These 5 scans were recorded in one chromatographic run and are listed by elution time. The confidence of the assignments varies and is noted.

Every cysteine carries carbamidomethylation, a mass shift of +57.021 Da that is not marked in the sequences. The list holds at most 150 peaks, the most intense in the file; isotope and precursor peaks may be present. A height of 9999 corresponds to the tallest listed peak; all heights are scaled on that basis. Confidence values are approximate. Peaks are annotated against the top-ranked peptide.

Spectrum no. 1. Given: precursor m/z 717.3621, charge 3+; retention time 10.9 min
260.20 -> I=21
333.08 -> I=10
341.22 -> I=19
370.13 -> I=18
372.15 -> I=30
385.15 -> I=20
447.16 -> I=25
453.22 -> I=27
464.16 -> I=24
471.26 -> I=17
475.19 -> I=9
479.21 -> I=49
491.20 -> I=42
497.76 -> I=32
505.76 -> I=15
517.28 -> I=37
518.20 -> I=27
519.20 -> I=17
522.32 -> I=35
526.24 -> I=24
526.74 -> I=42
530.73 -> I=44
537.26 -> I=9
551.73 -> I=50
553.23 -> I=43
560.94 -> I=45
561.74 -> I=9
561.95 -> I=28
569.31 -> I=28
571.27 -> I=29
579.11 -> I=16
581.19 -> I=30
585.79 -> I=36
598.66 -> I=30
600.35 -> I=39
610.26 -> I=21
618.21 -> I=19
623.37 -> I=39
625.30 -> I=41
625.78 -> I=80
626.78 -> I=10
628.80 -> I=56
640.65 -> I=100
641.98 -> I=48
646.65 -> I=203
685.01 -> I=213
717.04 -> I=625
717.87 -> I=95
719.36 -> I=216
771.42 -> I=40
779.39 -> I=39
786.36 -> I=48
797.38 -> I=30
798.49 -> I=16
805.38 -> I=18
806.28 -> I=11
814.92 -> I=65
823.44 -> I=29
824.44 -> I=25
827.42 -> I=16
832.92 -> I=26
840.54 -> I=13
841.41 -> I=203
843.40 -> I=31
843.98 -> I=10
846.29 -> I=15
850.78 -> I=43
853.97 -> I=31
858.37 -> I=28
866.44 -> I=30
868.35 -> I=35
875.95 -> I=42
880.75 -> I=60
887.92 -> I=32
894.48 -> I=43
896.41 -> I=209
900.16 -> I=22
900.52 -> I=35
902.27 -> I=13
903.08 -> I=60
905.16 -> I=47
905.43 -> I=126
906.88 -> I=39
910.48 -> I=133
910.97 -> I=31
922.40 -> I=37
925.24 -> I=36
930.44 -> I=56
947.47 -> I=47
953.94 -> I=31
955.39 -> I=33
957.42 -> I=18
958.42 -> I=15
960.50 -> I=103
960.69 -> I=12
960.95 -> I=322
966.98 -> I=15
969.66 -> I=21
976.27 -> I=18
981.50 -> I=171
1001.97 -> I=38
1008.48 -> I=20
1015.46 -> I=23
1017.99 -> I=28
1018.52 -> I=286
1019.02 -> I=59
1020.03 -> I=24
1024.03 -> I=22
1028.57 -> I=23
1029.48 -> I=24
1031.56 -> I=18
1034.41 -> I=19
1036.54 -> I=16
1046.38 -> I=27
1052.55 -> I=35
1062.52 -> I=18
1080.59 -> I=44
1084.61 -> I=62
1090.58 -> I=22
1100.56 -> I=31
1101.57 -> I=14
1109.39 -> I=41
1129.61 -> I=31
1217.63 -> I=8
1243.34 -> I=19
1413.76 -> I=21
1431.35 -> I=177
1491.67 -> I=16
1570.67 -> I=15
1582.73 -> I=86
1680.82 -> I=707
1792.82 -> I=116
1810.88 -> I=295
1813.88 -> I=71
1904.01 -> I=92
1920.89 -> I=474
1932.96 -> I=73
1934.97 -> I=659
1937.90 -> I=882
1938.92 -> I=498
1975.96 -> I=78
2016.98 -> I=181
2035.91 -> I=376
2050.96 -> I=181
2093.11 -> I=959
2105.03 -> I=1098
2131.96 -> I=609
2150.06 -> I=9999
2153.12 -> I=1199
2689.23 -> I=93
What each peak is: 823.44: y6; 894.48: y7; 981.50: y8; 1217.63: y10; 1680.82: y14; 905.43: y15++; 1937.90: y16; 341.22: b3; 628.80: b11++; 786.36: b14++; 1975.96: b17; 1792.82: y15-NH3; 1920.89: y16-NH3; 960.95: y16-NH3++; 2150.06: p; 824.44: y6 isotope; 1938.92: y16 isotope
Hits: {"VLQEPDNHHVSAEDLYKR": 0.90}
Precursor error: +4.3 ppm
Species: Escherichia coli
Peptide ends: one end was not made by the enzyme
Residues the ladder does not order: V1-L2, P5-H8, H9-V10, E13-D14, L15-K17

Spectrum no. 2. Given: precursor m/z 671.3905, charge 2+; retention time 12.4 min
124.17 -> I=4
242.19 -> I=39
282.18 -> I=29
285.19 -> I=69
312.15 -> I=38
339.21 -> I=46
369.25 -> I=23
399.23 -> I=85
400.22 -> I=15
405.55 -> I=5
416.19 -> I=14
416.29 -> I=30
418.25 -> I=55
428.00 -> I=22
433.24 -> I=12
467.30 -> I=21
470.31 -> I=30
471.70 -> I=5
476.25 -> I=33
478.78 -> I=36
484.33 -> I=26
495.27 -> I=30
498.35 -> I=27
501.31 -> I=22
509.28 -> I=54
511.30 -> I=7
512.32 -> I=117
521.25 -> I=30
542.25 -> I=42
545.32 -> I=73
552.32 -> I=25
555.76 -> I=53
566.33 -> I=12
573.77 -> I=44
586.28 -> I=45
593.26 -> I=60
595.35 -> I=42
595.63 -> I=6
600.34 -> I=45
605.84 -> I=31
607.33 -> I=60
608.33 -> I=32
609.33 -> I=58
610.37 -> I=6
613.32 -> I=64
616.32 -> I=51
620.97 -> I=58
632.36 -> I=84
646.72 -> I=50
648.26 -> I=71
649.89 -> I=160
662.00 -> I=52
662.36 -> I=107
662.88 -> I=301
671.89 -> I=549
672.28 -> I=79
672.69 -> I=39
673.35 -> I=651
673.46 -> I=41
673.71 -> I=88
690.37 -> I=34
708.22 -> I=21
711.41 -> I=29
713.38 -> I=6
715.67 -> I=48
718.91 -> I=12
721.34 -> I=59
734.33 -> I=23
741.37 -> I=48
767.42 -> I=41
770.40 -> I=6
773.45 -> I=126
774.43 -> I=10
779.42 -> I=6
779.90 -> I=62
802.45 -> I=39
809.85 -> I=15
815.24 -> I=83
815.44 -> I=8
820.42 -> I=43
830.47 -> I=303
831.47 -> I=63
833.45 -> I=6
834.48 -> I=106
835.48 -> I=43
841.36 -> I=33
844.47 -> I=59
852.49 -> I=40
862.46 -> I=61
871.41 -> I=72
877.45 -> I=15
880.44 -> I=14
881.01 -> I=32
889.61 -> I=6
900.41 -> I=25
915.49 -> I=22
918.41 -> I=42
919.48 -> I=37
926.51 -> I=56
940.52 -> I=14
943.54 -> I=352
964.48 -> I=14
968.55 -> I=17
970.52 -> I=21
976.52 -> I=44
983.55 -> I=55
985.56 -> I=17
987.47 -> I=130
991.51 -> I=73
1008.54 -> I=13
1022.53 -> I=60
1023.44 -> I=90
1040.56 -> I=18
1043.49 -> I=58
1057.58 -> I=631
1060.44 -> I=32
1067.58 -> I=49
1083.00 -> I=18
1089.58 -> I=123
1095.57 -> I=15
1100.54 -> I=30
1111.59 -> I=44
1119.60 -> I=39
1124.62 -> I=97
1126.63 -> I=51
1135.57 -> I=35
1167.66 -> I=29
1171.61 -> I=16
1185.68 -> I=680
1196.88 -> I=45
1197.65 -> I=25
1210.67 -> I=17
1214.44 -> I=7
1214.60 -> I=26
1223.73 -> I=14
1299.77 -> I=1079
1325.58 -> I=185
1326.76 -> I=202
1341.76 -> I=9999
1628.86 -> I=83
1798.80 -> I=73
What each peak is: 416.29: y4; 830.47: y8; 943.54: y9; 1057.58: y10; 1185.68: y11; 285.19: b2; 399.23: b3; 512.32: b4; 1124.62: b10; 1040.56: y10-NH3; 1167.66: y11-H2O; 552.32: b5-NH3; 1008.54: b9-NH3; 662.88: p-NH3++; 831.47: y8 isotope
Hits: {"[+43.0058]-LKNLGVEEVVAK": 0.40}

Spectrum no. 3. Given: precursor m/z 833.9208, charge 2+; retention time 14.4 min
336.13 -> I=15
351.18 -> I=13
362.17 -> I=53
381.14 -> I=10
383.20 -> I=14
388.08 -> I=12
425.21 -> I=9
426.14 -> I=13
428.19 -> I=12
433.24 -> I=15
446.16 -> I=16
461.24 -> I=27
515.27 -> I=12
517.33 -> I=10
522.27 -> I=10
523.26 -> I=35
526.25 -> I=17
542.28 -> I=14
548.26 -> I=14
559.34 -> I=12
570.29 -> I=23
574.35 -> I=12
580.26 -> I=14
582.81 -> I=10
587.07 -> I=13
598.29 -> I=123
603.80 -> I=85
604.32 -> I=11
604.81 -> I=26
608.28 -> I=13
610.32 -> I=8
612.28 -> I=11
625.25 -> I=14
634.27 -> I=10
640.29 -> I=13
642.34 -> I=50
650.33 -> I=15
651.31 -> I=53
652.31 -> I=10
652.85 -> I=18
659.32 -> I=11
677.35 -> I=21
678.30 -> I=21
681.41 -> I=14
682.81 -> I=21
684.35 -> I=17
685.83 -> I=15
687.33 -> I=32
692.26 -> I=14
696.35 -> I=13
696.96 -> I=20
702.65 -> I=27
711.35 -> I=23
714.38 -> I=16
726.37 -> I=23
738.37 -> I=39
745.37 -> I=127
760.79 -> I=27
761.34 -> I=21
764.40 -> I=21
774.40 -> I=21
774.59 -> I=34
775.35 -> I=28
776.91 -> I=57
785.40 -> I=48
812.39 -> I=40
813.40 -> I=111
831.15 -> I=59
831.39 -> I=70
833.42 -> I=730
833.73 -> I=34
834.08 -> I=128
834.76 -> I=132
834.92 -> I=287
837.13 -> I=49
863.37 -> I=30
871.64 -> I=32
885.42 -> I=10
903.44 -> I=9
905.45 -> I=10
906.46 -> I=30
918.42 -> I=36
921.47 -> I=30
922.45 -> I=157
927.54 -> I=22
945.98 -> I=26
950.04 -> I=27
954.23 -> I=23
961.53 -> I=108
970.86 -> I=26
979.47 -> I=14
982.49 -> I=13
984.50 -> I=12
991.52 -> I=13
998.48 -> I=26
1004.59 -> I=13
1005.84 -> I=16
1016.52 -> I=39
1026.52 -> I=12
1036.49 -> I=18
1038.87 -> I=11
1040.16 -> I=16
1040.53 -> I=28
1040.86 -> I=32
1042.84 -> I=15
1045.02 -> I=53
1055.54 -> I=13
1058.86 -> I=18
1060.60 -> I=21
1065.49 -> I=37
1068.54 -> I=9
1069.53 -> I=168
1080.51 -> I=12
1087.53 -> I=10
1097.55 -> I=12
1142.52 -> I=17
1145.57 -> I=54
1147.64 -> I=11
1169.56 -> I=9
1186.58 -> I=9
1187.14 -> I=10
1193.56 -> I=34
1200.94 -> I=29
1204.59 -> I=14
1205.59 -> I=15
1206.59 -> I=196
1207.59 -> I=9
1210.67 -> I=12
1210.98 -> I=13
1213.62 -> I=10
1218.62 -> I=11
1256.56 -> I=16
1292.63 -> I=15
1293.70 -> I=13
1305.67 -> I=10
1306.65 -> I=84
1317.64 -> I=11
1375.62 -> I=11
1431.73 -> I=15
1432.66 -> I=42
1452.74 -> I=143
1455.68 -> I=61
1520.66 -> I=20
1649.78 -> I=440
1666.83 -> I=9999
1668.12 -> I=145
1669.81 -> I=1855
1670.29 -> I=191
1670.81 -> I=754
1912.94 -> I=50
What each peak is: 523.26: y5; 651.31: y6; 764.40: y7; 922.45: y9; 1069.53: y10; 1206.59: y11; 603.80: y11++; 1305.67: y12; 1452.74: y13; 362.17: b3; 461.24: b4; 598.29: b5; 745.37: b6; 903.44: b8; 1016.52: b9; 687.33: b13++; 905.45: y9-NH3; 885.42: b8-H2O; 1666.83: p; 652.31: y6 isotope; 1207.59: y11 isotope
Hits: {"DVFVHFSAIQGN[+0.9840]GFK": 0.85}
Precursor error: +7.2 ppm
Species: Escherichia coli
Residues the ladder does not order: D1-V2, S7-A8, G11-G13, F14-K15

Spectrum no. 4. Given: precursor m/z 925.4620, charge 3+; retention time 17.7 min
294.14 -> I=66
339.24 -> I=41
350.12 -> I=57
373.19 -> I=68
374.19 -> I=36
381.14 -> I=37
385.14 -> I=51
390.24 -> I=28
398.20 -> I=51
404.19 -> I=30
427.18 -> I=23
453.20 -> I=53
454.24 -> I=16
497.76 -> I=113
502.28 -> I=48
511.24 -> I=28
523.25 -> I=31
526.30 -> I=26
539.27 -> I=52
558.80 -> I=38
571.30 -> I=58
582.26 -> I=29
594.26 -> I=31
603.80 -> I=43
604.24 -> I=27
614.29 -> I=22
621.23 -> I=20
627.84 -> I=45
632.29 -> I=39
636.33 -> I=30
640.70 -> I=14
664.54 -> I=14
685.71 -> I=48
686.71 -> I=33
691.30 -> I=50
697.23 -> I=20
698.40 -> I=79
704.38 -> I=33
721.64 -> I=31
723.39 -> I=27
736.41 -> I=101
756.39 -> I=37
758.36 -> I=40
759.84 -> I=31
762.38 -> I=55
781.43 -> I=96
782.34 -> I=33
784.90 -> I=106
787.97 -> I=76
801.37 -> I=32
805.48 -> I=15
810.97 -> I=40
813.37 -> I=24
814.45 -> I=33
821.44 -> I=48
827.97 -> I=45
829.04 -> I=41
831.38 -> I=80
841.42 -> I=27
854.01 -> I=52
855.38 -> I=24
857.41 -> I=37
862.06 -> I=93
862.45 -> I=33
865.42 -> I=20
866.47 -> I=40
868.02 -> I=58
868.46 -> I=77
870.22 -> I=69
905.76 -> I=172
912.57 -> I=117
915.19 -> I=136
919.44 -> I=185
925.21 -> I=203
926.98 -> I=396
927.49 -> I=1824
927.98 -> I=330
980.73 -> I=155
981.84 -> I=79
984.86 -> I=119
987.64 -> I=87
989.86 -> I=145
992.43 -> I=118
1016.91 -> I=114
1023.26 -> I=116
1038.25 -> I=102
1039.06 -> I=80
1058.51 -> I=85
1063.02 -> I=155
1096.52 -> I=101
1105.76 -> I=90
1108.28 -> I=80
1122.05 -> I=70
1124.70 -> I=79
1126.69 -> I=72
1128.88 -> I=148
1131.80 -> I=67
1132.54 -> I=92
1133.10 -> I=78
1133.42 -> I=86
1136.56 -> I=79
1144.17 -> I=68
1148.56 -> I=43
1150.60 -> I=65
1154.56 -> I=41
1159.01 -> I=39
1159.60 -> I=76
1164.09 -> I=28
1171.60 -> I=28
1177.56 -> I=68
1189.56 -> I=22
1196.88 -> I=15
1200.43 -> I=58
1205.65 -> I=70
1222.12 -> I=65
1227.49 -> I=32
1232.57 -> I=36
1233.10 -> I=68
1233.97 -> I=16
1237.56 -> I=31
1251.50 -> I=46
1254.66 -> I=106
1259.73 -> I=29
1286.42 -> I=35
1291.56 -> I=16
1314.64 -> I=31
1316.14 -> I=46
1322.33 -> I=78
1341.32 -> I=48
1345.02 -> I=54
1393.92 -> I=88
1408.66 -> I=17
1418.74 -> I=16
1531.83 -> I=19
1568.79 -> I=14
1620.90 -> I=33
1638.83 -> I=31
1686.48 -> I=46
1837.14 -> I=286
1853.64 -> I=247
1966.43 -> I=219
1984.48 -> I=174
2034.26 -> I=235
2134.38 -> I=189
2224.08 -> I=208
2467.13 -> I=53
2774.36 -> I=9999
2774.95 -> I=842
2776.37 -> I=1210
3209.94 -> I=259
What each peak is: 855.38: y7; 603.80: y10++; 632.29: y11++; 497.76: b8++; 571.30: b9++; 756.39: b13++; 1568.79: b14; 784.90: b14++; 841.42: b15++; 1233.10: b22++; 1314.64: b23++; 1189.56: y10-NH3; 919.44: p-H2O+++; 2774.36: p
Hits: {"RDHMVLLEFVT[+27.9949]AAGITHGMDELYK": 0.25}

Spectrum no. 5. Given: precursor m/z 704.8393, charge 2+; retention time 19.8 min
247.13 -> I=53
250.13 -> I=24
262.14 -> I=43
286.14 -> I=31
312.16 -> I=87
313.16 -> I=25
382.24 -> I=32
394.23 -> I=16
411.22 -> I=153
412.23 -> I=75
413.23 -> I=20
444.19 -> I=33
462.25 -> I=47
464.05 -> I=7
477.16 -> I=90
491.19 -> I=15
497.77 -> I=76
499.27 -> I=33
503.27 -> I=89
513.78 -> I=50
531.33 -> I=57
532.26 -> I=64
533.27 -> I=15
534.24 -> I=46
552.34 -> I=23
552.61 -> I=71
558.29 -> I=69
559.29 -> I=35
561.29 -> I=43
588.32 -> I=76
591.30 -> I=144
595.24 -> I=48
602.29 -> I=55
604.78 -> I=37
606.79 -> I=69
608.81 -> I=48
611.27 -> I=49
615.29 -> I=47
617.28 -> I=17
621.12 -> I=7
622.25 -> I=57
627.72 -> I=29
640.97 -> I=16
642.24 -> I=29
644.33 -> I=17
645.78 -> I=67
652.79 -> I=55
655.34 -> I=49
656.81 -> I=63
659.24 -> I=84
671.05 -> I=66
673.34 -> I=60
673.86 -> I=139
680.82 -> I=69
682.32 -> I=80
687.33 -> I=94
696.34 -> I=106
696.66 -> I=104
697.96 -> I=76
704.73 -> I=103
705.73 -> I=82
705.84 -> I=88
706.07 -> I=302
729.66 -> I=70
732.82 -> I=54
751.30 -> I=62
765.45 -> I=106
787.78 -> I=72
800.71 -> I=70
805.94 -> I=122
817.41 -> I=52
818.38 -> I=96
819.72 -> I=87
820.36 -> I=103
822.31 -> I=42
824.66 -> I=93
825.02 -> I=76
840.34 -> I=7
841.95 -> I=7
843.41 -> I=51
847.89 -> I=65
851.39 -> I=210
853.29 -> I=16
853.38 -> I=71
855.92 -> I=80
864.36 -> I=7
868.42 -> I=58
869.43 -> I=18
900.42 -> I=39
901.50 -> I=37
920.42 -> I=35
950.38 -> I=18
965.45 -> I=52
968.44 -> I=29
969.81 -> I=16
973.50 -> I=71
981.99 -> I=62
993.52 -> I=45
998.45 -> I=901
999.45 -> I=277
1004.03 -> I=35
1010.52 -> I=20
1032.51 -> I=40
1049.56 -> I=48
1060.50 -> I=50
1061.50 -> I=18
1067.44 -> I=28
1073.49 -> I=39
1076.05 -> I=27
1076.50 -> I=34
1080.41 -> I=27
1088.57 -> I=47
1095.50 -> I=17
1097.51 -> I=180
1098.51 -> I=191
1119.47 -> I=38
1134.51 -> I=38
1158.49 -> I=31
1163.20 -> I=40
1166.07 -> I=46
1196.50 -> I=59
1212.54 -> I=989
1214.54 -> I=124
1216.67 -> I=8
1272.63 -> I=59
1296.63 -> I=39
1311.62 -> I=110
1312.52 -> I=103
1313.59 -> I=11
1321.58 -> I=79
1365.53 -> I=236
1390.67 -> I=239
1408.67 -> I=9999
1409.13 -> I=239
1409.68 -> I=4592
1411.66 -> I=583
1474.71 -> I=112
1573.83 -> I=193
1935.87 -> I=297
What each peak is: 262.14: y2; 462.25: y4; 591.30: y5; 851.39: y7; 998.45: y8; 1097.51: y9; 1212.54: y10; 1311.62: y11; 312.16: b3; 411.22: b4; 558.29: b5; 687.33: b6; 818.38: b7; 1060.50: b9; 1032.51: a9; 1408.67: p; 313.16: b3 isotope; 559.29: b5 isotope; 999.45: y8 isotope; 1061.50: b9 isotope; 1098.51: y9 isotope; 1409.68: p isotope
Hits: {"PVDVFEMELSDK": 0.99}
Precursor error: +3.5 ppm
Species: Escherichia coli
Peptide ends: one end was not made by the enzyme
Residues the ladder does not order: D11-K12

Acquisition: Taxon: Escherichia coli. Affinity-purified GFP-mCherry from E. coli; reduction, alkylation, trypsin and chymotrypsin digestion; nanoElute nanoLC on 15 cm C18 column, 21 min gradient; timsTOF Pro with trapped ion mobility. Cleaved with trypsin. Acquired on timsTOF Pro.